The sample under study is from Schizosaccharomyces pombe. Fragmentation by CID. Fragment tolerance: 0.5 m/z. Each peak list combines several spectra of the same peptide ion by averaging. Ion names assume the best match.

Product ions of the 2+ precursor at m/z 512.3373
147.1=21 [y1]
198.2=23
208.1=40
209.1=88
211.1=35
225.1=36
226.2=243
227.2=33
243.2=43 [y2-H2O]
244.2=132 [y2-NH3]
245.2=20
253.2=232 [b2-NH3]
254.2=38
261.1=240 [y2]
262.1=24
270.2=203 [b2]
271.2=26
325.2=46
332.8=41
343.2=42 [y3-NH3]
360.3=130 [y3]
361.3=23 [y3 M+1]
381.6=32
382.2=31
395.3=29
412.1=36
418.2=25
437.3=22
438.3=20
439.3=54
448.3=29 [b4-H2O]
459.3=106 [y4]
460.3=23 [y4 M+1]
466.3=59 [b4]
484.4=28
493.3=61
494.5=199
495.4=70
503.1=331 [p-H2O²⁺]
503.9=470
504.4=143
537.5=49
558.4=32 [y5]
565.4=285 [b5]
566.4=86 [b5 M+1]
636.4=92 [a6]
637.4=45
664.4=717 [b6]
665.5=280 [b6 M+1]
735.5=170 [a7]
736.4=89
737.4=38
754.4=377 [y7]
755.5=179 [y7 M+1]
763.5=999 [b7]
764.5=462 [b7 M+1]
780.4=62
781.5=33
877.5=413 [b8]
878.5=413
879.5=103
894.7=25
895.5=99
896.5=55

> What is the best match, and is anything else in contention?
IRPVVVVNK (confidence 99%)

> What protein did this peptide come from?
Elongation factor 2 (eft201, O14460), residues 151 to 159.

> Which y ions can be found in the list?
y1, y2, y3, y4, y5 and y7.

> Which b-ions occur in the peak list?
b2, b4, b5, b6, b7 and b8.